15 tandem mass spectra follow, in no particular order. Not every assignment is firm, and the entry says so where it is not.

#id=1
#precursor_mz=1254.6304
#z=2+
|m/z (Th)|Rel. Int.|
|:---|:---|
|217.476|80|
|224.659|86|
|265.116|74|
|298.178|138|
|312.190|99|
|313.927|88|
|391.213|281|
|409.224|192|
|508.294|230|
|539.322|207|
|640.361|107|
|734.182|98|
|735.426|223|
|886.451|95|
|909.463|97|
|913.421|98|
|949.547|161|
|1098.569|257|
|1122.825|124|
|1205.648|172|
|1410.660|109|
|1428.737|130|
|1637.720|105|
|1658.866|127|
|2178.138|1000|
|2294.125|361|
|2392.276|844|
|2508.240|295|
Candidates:
1. ITPLSLQTQGSS[+79.9663]HETLNIVEEK[+4.0251]	0.40
2. ITPLSLQTQGS[+79.9663]SHETLNIVEEK[+4.0251]	0.40
Positional isomers that this scan does not fully resolve.
Species: Homo sapiens
Identified fragments, taking the likeliest candidate: 2294.125 -> y20 | 391.213 -> y3-H2O | 1098.569 -> y20-H3PO4^2 | 508.294 -> y4 | 735.426 -> y6 | 539.322 -> int(PLSLQ) | 409.224 -> y3 | 1205.648 -> prec-H3PO4^2 | 949.547 -> y8 | 298.178 -> int(PLS) | 1428.737 -> y13-H3PO4 | 1637.720 -> y14-NH3 | 312.190 -> b3

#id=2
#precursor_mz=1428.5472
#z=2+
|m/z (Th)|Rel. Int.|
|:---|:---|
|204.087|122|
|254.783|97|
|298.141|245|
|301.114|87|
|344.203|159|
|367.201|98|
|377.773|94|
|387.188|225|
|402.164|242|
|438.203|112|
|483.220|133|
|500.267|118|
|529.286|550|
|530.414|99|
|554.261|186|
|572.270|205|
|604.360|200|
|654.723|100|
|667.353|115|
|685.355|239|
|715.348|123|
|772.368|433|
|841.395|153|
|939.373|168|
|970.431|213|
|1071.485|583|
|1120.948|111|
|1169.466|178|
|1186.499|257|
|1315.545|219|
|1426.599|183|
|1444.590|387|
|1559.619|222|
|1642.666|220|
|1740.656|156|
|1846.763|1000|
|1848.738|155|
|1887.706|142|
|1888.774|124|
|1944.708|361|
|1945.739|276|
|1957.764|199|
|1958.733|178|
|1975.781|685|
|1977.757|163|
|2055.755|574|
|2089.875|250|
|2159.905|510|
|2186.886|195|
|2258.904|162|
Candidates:
1. GQDTVAIEGFT[+79.9663]DEEDTES[+79.9663]GGEGQYR[+6.0201]	0.99
Cleavages seen: 10 of 24; Species: Homo sapiens
Identified fragments: 1071.485 -> y10-H3PO4 | 529.286 -> y4 | 772.368 -> y7 | 1444.590 -> y13-H3PO4 | 1944.708 -> y17-H3PO4 | 1186.499 -> y11-H3PO4 | 402.164 -> b4 | 685.355 -> b7 | 387.188 -> int(DTVA) | 1559.619 -> y14-H3PO4 | 1315.545 -> y12-H3PO4 | 970.431 -> y9-H3PO4 | 572.270 -> b6 | 2186.886 -> y19-H3PO4 | 554.261 -> b6-H2O | 1169.466 -> y10 | 939.373 -> y8 | 344.203 -> y2 | 1740.656 -> y15-H3PO4 | 841.395 -> y8-H3PO4 | 1887.706 -> y16-H3PO4 | 483.220 -> b5-H2O | 715.348 -> y6 | 667.353 -> b7-H2O | 301.114 -> b3

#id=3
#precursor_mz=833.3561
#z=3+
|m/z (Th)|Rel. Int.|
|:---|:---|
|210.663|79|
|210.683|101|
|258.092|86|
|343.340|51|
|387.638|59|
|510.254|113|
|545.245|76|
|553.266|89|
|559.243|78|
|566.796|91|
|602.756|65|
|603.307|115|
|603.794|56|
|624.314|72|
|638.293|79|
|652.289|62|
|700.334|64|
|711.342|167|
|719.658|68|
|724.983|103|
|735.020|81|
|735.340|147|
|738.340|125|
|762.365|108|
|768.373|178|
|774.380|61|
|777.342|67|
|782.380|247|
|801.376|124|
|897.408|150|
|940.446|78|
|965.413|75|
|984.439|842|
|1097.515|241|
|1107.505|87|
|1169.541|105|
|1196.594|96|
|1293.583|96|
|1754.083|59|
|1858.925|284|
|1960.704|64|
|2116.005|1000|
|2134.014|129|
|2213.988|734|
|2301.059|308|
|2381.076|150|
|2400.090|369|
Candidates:
1. VS[+79.9663]PC[+57.0215]HS[+79.9663]R[+6.0201]QPSVISDASAAEGDR[+6.0201]	0.55
2. VSPC[+57.0215]HS[+79.9663]R[+6.0201]QPS[+79.9663]VISDASAAEGDR[+6.0201]	0.20
3. VS[+79.9663]PC[+57.0215]HSR[+6.0201]QPS[+79.9663]VISDASAAEGDR[+6.0201]	0.10
Positional isomers that this scan does not fully resolve.
Species: Homo sapiens
Identified fragments, taking the likeliest candidate: 984.439 -> y10 | 2213.988 -> y20-H2O | 782.380 -> y8 | 1097.515 -> y11 | 711.342 -> y7 | 897.408 -> y9 | 2134.014 -> y20-H3PO4 | 1196.594 -> y12 | 553.266 -> y5 | 1107.505 -> y20-H2O^2 | 559.243 -> b9-H3PO4^2 | 624.314 -> y6 | 602.756 -> b10-H3PO4^2 | 652.289 -> b11-H3PO4^2

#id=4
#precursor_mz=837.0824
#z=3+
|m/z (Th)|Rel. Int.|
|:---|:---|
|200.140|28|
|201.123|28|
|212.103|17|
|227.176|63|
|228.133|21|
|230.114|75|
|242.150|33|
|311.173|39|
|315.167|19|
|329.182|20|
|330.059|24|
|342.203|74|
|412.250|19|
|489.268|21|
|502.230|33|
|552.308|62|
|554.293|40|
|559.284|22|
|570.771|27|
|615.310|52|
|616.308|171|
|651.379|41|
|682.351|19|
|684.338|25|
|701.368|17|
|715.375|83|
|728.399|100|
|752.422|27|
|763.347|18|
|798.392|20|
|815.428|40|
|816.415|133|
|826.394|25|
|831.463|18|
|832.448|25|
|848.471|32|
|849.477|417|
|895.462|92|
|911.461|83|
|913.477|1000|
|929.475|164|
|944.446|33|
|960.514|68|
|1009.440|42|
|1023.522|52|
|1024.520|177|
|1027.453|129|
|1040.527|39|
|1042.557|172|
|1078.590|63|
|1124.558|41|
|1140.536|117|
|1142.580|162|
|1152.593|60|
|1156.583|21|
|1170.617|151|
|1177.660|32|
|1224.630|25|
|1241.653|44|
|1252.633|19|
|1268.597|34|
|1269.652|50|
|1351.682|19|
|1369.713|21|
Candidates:
1. LLDFGS[+79.9663]LSNLQVTQPTVGM[+15.9949]NFK[+4.0251]	0.95
2. LLDFGSLS[+79.9663]NLQVTQPTVGM[+15.9949]NFK[+4.0251]	0.05
Positional isomers that this scan does not fully resolve.
Cleavages seen: 12 of 21; Species: Homo sapiens
Identified fragments, taking the likeliest candidate: 913.477 -> y8 | 849.477 -> y8-CH4SO | 1042.557 -> b10-H3PO4 | 616.308 -> y5 | 929.475 -> b9-H3PO4 | 1142.580 -> y10 | 1170.617 -> b11-H3PO4 | 1027.453 -> b9 | 1140.536 -> b10 | 728.399 -> b7-H3PO4 | 895.462 -> y8-H2O | 715.375 -> y6 | 230.114 -> int(TQ) | 342.203 -> b3 | 227.176 -> b2 | 1078.590 -> y10-CH4SO | 552.308 -> y5-CH4SO | 1023.522 -> y9-H2O | 615.310 -> b6-H3PO4 | 1241.653 -> y11 | 1009.440 -> b9-H2O | 651.379 -> y6-CH4SO | 815.428 -> b8-H3PO4 | 311.173 -> int(QVT-H2O) | 1268.597 -> b11 | 502.230 -> int(PTVGM[+15.9949]) | 242.150 -> int(LQ) | 1177.660 -> y11-CH4SO | 200.140 -> int(NL-CO) | 201.123 -> int(LS) | 752.422 -> y7-CH4SO | 1224.630 -> y11-NH3 | 559.284 -> y4 | 228.133 -> int(NL) | 1369.713 -> y12 | 489.268 -> b4 | 329.182 -> int(QVT) | 412.250 -> y3 | 315.167 -> int(LSN) | 212.103 -> int(TQ-H2O)

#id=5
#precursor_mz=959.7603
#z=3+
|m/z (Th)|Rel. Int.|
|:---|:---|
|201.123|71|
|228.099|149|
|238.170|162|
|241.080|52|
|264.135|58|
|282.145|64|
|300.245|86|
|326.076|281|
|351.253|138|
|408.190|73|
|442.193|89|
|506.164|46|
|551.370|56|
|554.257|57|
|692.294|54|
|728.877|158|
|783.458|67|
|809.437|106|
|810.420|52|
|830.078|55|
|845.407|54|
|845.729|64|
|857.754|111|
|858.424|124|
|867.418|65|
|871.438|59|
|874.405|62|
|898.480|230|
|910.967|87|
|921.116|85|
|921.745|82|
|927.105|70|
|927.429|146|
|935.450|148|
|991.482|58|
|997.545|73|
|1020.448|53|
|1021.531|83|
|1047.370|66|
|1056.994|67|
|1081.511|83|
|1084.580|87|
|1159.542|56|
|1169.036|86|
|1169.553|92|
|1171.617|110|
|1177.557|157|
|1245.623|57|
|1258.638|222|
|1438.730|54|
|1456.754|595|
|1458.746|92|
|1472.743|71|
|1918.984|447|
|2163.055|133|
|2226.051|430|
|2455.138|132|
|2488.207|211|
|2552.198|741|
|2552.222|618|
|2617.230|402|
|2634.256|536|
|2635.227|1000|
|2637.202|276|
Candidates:
1. S[+79.9663]GTPTQDEMM[+15.9949]DK[+4.0251]PTSSSVDTMSLLSK[+4.0251]	0.35
2. S[+79.9663]GTPTQDEM[+15.9949]MDK[+4.0251]PTSSSVDTMSLLSK[+4.0251]	0.35
3. SGT[+79.9663]PTQDEM[+15.9949]MDK[+4.0251]PTSSSVDTMSLLSK[+4.0251]	0.25
Positional isomers that this scan does not fully resolve.
Species: Homo sapiens
Identified fragments, taking the likeliest candidate: 2635.227 -> y24-H2O | 2552.198 -> y23 | 1456.754 -> y14 | 2226.051 -> y20 | 326.076 -> b3 | 898.480 -> y8 | 1258.638 -> y12 | 2488.207 -> y23-CH4SO | 238.170 -> y2 | 728.877 -> y14^2 | 1177.557 -> y21^2 | 228.099 -> b3-H3PO4 | 351.253 -> y3 | 2455.138 -> y22 | 1171.617 -> y11 | 442.193 -> int(PTQD) | 1084.580 -> y10 | 1169.036 -> y21-NH3^2 | 997.545 -> y9 | 201.123 -> int(SL) | 927.105 -> prec-H3PO4^3 | 783.458 -> y7 | 991.482 -> y18^2 | 554.257 -> b6-H3PO4 | 551.370 -> y5 | 1438.730 -> y14-H2O | 506.164 -> b5-H2O

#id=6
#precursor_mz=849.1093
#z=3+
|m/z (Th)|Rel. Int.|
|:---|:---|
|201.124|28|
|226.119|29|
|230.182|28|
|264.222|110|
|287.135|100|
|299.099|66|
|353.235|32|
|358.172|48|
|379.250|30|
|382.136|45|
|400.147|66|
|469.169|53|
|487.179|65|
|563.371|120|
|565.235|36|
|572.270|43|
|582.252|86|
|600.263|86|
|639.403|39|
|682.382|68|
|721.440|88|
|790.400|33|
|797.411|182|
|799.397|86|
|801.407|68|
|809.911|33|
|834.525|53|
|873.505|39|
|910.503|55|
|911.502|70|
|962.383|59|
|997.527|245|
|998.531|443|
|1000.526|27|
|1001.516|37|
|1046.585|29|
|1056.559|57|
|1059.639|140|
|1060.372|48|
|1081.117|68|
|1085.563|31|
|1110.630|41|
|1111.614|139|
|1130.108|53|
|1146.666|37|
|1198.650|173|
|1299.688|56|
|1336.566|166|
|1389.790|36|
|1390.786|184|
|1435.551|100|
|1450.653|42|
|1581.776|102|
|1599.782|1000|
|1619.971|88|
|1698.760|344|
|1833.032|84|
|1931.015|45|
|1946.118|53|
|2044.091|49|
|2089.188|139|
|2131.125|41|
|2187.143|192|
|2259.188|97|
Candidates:
1. TGQAGSLSGS[+79.9663]PK[+4.0251]PFSPQLSAPITTK[+4.0251]	0.98
Cleavages seen: 13 of 24; Species: Homo sapiens
Identified fragments: 1390.786 -> y13 | 1059.639 -> y10 | 563.371 -> y5 | 287.135 -> b3 | 2259.188 -> y22 | 721.440 -> y7 | 1619.971 -> y15 | 1833.032 -> y18-H3PO4 | 1081.117 -> y22-H3PO4^2 | 1130.108 -> y22^2 | 1946.118 -> y19-H3PO4 | 834.525 -> y8 | 2044.091 -> y19 | 358.172 -> b4 | 1931.015 -> y18 | 2131.125 -> y20 | 873.505 -> y17-H3PO4^2 | 1146.666 -> y11 | 353.235 -> y3 | 1085.563 -> y21-H2O^2

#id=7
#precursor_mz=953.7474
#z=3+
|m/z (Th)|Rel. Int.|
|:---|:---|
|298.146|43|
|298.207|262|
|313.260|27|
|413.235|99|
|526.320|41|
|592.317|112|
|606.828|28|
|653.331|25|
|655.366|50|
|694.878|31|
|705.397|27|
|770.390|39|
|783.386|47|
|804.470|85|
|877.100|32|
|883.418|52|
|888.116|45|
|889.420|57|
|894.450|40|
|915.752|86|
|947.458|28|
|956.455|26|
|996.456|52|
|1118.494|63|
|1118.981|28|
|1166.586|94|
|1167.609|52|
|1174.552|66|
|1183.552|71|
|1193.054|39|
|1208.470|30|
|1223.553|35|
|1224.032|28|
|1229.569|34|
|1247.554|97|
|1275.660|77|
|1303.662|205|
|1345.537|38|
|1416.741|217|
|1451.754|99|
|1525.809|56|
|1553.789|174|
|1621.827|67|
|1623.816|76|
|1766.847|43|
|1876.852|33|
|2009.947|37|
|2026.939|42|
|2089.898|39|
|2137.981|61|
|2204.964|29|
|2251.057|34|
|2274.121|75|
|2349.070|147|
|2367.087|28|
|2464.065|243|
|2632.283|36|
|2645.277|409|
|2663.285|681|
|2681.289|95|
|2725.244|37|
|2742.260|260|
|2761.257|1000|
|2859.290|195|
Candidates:
1. R[+6.0201]NTVDLVTTC[+57.0215]HIHS[+79.9663]S[+79.9663]SDDEIDFK[+4.0251]	0.45
2. R[+6.0201]NTVDLVTTC[+57.0215]HIHSS[+79.9663]S[+79.9663]DDEIDFK[+4.0251]	0.30
3. R[+6.0201]NTVDLVTTC[+57.0215]HIHS[+79.9663]SS[+79.9663]DDEIDFK[+4.0251]	0.25
Positional isomers that this scan does not fully resolve.
Species: Homo sapiens
Identified fragments, taking the likeliest candidate: 298.207 -> y2 | 2464.065 -> b21-H3PO4 | 1416.741 -> b12 | 1303.662 -> b11 | 1553.789 -> b13 | 592.317 -> b5 | 413.235 -> y3 | 804.470 -> b7 | 1275.660 -> a11 | 1525.809 -> a13 | 655.366 -> y5 | 526.320 -> y4 | 770.390 -> y6 | 1345.537 -> y11-H3PO4 | 1876.852 -> b16-H3PO4 | 1208.470 -> y10-H3PO4 | 705.397 -> b6

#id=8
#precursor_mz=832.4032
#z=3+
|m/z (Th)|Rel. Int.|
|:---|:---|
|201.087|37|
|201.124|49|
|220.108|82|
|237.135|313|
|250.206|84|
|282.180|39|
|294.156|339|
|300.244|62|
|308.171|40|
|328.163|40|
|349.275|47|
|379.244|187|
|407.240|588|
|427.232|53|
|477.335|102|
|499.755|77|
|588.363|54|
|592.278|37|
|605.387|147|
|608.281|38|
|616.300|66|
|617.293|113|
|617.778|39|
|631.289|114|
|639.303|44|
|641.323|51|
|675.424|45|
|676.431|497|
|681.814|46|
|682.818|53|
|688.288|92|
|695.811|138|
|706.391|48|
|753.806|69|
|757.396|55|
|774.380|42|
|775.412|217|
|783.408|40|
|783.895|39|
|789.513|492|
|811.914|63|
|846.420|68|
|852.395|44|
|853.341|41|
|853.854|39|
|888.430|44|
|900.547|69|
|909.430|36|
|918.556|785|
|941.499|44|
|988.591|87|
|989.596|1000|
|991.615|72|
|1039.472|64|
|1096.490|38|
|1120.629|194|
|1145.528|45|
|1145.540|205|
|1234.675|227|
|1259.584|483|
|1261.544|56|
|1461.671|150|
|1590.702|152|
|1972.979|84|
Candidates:
1. VHGLPTTS[+79.9663]PSGM[+15.9949]NMAELAQQVVK[+4.0251]	0.98
Cleavages seen: 15 of 22; Species: Homo sapiens
Identified fragments: 989.596 -> y9 | 918.556 -> y8 | 407.240 -> b4 | 676.431 -> y6 | 789.513 -> y7 | 294.156 -> b3 | 237.135 -> b2 | 1234.675 -> y11 | 775.412 -> b8-H3PO4 | 1120.629 -> y10 | 379.244 -> a4 | 605.387 -> y5 | 477.335 -> y4 | 688.288 -> b13^2 | 250.206 -> y2 | 900.547 -> y8-H2O | 753.806 -> b14^2 | 846.420 -> y16-H3PO4^2 | 1039.472 -> b10-H2O | 811.914 -> y15^2 | 1261.544 -> b12 | 588.363 -> y5-NH3 | 427.232 -> int(AQQV) | 706.391 -> b7 | 349.275 -> y3 | 639.303 -> b13-H3PO4^2 | 328.163 -> int(AQQ) | 308.171 -> int(HGL) | 853.854 -> b16^2 | 1096.490 -> b11-H2O | 201.087 -> int(AE)

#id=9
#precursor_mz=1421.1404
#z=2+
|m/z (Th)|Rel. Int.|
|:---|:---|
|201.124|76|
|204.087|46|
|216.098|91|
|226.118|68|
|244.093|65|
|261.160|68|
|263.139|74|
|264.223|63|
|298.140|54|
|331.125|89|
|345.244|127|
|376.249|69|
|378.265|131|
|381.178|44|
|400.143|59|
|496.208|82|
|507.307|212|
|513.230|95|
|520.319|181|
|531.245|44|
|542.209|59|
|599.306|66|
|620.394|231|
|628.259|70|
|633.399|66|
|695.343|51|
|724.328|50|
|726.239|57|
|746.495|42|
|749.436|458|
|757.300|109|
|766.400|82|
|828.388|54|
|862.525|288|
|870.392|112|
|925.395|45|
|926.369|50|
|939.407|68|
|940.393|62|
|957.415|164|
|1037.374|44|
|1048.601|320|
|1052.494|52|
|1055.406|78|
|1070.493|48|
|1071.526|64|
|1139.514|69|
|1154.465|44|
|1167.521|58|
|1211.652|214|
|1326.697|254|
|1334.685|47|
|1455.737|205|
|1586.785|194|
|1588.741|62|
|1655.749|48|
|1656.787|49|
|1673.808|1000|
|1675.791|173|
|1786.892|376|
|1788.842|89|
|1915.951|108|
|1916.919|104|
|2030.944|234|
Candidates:
1. SISQDS[+79.9663]LDELSMEDYWIELENIK[+4.0251]	0.80
2. SIS[+79.9663]QDSLDELSMEDYWIELENIK[+4.0251]	0.15
Positional isomers that this scan does not fully resolve.
Species: Homo sapiens
Identified fragments, taking the likeliest candidate: 1673.808 -> y13 | 749.436 -> y6 | 1786.892 -> y14 | 1048.601 -> y8 | 862.525 -> y7 | 1326.697 -> y10 | 2030.944 -> y16 | 620.394 -> y5 | 1211.652 -> y9 | 507.307 -> y4 | 1455.737 -> y11 | 1586.785 -> y12 | 957.415 -> b9-H3PO4 | 378.265 -> y3 | 1915.951 -> y15 | 513.230 -> b5-H2O | 216.098 -> int(SQ) | 331.125 -> int(SQD) | 1055.406 -> b9 | 201.124 -> b2 | 244.093 -> int(QD) | 264.223 -> y2 | 828.388 -> b8-H3PO4 | 1656.787 -> y13-NH3 | 1070.493 -> b10-H3PO4 | 1037.374 -> b9-H2O | 531.245 -> b5

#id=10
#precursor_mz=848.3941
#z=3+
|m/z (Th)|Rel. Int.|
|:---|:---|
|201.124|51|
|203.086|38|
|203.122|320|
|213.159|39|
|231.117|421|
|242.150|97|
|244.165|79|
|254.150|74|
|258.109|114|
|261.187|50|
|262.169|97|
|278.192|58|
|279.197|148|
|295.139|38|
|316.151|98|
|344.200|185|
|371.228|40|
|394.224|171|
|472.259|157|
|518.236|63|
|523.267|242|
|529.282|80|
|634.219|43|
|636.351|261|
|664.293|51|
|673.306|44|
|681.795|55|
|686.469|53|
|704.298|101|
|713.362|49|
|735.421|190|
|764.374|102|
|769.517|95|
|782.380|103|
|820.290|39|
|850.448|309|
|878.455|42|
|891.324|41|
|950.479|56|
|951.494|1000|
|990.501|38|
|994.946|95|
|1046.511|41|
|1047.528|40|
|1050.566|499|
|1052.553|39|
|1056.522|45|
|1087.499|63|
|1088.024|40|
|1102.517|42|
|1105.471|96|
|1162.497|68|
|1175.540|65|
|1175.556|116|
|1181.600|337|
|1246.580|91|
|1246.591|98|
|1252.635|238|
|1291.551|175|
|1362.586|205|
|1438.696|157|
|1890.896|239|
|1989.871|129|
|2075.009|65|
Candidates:
1. MVIQGPSS[+79.9663]PQGEAMVTDVLEDQK[+4.0251]	0.95
2. MVIQGPS[+79.9663]SPQGEAMVTDVLEDQK[+4.0251]	0.05
Positional isomers that this scan does not fully resolve.
Cleavages seen: 17 of 22; Species: Homo sapiens
Identified fragments, taking the likeliest candidate: 951.494 -> y8 | 1050.566 -> y9 | 231.117 -> b2 | 1181.600 -> y10 | 203.122 -> a2 | 850.448 -> y7 | 636.351 -> y5 | 523.267 -> y4 | 1252.635 -> y11 | 1362.586 -> b13 | 735.421 -> y6 | 344.200 -> b3 | 1291.551 -> b12 | 394.224 -> y3 | 472.259 -> b4 | 1438.696 -> y13 | 279.197 -> y2 | 258.109 -> int(GEA) | 782.380 -> b8-H3PO4 | 316.151 -> int(VTD) | 242.150 -> int(IQ) | 262.169 -> y2-NH3 | 1105.471 -> b10 | 529.282 -> b5 | 1162.497 -> b11 | 201.124 -> int(VT) | 261.187 -> y2-H2O | 713.362 -> b7 | 213.159 -> int(VI) | 203.086 -> int(AM)

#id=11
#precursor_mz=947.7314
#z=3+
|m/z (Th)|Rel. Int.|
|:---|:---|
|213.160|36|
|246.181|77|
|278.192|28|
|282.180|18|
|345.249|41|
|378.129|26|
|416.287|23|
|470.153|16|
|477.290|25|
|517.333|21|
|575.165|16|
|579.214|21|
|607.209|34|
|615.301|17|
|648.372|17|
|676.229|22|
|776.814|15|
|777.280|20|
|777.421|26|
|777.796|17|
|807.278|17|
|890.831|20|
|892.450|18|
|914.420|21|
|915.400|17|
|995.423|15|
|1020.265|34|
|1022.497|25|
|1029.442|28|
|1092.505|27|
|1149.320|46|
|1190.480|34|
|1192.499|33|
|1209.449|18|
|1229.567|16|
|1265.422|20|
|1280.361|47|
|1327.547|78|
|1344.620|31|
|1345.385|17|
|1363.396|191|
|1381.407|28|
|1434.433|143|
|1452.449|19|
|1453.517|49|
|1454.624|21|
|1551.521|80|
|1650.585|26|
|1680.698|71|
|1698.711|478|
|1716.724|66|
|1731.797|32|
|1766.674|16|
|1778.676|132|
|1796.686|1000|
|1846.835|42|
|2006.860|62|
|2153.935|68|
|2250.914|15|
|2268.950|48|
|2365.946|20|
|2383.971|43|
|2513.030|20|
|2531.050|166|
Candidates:
1. LVFDDFC[+57.0215]DSSNVS[+79.9663]NK[+4.0251]DSSEDDISR[+6.0201]	0.70
2. LVFDDFC[+57.0215]DS[+79.9663]SNVSNK[+4.0251]DSSEDDISR[+6.0201]	0.10
3. LVFDDFC[+57.0215]DSS[+79.9663]NVSNK[+4.0251]DSSEDDISR[+6.0201]	0.10
Positional isomers that this scan does not fully resolve.
Species: Homo sapiens
Identified fragments, taking the likeliest candidate: 2531.050 -> y22-H3PO4 | 2153.935 -> y19-H3PO4 | 2006.860 -> y18-H3PO4 | 2268.950 -> y20-H3PO4 | 2383.971 -> y21-H3PO4 | 1846.835 -> y17-H3PO4 | 213.160 -> b2 | 1192.499 -> y21-H3PO4^2 | 1731.797 -> y16-H3PO4 | 1344.620 -> y12-H3PO4 | 1029.442 -> y9 | 914.420 -> y8 | 915.400 -> y16^2

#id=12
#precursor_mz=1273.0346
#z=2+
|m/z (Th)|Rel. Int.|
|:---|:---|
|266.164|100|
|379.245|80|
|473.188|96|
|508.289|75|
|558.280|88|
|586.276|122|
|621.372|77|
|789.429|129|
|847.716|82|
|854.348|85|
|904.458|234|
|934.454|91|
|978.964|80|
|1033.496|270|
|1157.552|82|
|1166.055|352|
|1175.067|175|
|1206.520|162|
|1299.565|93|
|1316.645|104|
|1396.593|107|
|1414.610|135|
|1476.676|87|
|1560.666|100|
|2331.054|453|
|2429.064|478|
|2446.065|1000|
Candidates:
1. VEEDLK[+4.0251]ADEPS[+79.9663]SEES[+79.9663]DLEIDK[+4.0251]	0.40
2. VEEDLK[+4.0251]ADEPSS[+79.9663]EES[+79.9663]DLEIDK[+4.0251]	0.40
3. VEEDLK[+4.0251]ADEPS[+79.9663]S[+79.9663]EESDLEIDK[+4.0251]	0.15
Positional isomers that this scan does not fully resolve.
Identified fragments, taking the likeliest candidate: 1033.496 -> b9 | 904.458 -> b8 | 1414.610 -> y12-H3PO4 | 789.429 -> b7 | 586.276 -> b5 | 266.164 -> y2 | 473.188 -> b4 | 934.454 -> y8-H3PO4 | 558.280 -> a5 | 379.245 -> y3 | 621.372 -> y5 | 508.289 -> y4

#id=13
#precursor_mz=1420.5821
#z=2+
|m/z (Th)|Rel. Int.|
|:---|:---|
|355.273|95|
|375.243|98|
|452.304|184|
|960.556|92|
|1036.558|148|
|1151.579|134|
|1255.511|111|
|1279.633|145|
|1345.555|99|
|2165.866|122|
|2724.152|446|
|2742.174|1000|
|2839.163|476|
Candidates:
1. VNFS[+79.9663]EEGETEEDDQDSSHSSVTTVK[+4.0251]	0.35
2. VNFSEEGET[+79.9663]EEDDQDSSHSSVTTVK[+4.0251]	0.25
Positional isomers that this scan does not fully resolve.
Identified fragments, taking the likeliest candidate: 452.304 -> y4 | 1036.558 -> y10 | 1279.633 -> y12 | 1151.579 -> y11

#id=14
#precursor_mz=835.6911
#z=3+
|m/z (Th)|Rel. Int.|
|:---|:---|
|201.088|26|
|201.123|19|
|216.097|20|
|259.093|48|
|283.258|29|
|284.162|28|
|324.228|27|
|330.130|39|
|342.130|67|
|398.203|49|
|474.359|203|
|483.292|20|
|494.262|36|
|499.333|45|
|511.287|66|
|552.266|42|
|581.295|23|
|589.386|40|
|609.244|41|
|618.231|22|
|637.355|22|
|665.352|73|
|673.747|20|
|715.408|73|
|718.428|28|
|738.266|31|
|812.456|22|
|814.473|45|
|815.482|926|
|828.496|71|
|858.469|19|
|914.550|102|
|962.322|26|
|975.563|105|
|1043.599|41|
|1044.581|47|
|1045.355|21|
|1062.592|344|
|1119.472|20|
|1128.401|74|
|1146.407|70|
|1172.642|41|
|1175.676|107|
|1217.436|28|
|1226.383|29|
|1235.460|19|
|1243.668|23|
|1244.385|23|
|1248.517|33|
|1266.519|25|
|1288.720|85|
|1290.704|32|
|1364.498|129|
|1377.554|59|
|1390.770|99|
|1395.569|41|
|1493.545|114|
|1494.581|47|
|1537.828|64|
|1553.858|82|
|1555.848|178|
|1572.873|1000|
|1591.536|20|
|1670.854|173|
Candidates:
1. VSGDS[+79.9663]S[+79.9663]HTETTAEEVPEDPLLK[+4.0251]	0.15
2. VSGDS[+79.9663]SHT[+79.9663]ETTAEEVPEDPLLK[+4.0251]	0.15
3. VSGDSS[+79.9663]HT[+79.9663]ETTAEEVPEDPLLK[+4.0251]	0.10
4. VS[+79.9663]GDS[+79.9663]SHTETTAEEVPEDPLLK[+4.0251]	0.10
Positional isomers that this scan does not fully resolve.
Identified fragments, taking the likeliest candidate: 815.482 -> y7 | 474.359 -> y4 | 1364.498 -> b13-H3PO4 | 1493.545 -> b14-H3PO4 | 914.550 -> y8 | 665.352 -> int(PEDPLL) | 342.130 -> int(PED) | 552.266 -> int(PEDPL) | 1043.599 -> y9 | 1172.642 -> y10 | 589.386 -> y5 | 330.130 -> int(AEE) | 718.428 -> y6 | 324.228 -> int(PLL) | 962.322 -> b9-H3PO4 | 1243.668 -> y11 | 1244.385 -> b11-H2O | 618.231 -> b12-H3PO4^2 | 1591.536 -> b14 | 1235.460 -> b12-H3PO4

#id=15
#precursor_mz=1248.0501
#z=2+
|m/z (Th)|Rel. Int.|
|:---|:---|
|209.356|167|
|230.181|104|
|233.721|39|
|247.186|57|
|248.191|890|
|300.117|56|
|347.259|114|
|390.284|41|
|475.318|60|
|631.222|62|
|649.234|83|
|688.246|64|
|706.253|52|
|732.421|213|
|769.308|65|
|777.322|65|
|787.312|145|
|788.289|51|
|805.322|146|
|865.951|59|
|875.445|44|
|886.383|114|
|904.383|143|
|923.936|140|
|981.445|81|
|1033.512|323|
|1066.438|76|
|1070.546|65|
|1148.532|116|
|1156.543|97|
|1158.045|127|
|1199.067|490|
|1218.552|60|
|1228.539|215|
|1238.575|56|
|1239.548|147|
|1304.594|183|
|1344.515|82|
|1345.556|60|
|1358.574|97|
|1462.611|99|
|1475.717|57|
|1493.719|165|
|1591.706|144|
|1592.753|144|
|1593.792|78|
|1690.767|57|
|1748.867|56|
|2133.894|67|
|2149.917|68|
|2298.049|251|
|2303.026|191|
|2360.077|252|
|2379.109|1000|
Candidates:
1. TSETDDGVVGK[+4.0251]S[+79.9663]SDGEDEQQVPK[+4.0251]	0.55
2. TSETDDGVVGK[+4.0251]SS[+79.9663]DGEDEQQVPK[+4.0251]	0.45
Positional isomers that this scan does not fully resolve.
Species: Homo sapiens
Identified fragments, taking the likeliest candidate: 248.191 -> y2 | 1199.067 -> prec-H3PO4^2 | 1033.512 -> y9 | 732.421 -> y6 | 1304.594 -> y12-H3PO4 | 1493.719 -> y14-H3PO4 | 1239.548 -> prec-NH3^2 | 805.322 -> b8 | 787.312 -> b8-H2O | 1591.706 -> y14 | 904.383 -> b9 | 923.936 -> y17^2 | 1148.532 -> y10 | 347.259 -> y3 | 886.383 -> b9-H2O | 230.181 -> y2-H2O | 649.234 -> b6 | 981.445 -> y18^2 | 2149.917 -> b21-H3PO4 | 777.322 -> a8 | 688.246 -> b7-H2O | 631.222 -> b6-H2O | 475.318 -> y4 | 1218.552 -> y11-NH3 | 1690.767 -> y15 | 300.117 -> b3-H2O | 706.253 -> b7

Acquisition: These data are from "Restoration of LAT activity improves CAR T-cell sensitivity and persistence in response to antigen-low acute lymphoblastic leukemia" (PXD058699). Sample organism: Homo sapiens. Protein digestion was performed with trypsin. Which instrument? Q Exactive HF-X. Multiply charged fragments may be listed at their singly charged m/z, since the data were charge-deconvoluted.